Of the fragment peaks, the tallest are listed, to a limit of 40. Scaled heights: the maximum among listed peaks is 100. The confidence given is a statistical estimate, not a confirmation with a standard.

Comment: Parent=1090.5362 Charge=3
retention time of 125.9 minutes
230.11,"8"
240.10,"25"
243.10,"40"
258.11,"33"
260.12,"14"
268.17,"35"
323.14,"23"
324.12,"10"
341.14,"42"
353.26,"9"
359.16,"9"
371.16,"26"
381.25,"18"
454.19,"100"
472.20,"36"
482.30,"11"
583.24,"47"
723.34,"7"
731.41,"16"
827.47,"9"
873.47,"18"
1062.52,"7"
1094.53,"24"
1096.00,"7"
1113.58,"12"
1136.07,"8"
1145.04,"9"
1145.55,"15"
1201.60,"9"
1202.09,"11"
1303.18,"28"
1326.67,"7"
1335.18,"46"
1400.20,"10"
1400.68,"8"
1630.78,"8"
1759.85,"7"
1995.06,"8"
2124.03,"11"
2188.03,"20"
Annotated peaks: 230.11 int(QT) | 240.10 int(EQ-H2O) | 243.10 b2 | 258.11 int(EQ) | 268.17 int(PAV) | 341.14 int(EQT-H2O) | 359.16 int(EQT) | 371.16 b3 | 381.25 int(PAVI) | 454.19 b4-H2O | 472.20 b4 | 482.30 int(PAVIT) | 583.24 b5-H2O | 731.41 y6 | 873.47 y8 | 1062.52 y19-CH4SO++ | 1094.53 y19++ | 1145.04 y20++ | 1145.55 y20++ isotope | 1201.60 y21++ | 1326.67 y24-NH3++ | 1335.18 y24++ | 1630.78 y14 | 1759.85 y15 | 2188.03 y19
Match: [+42.0106]-AEQTEPAVITPAM[+15.9949]LEEEEQLEAAGLEKER [very likely, 90%]
Molecular formula: C138H225N35O54S
Monoisotopic mass: 3268.5657 Da
Intensity explained: 78%
Bond coverage: 11 of 28
From protein: Lymphocyte-specific helicase (Hells, Q60848)
Protein positions: 2-30
Species: Mus musculus

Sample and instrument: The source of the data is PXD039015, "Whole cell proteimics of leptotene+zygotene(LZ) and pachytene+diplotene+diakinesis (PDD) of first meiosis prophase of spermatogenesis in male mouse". The sample originates from Mus musculus. Enzymatic digestion was performed using trypsin. The instrument was Q Exactive Plus, and the fragmentation method was HCD.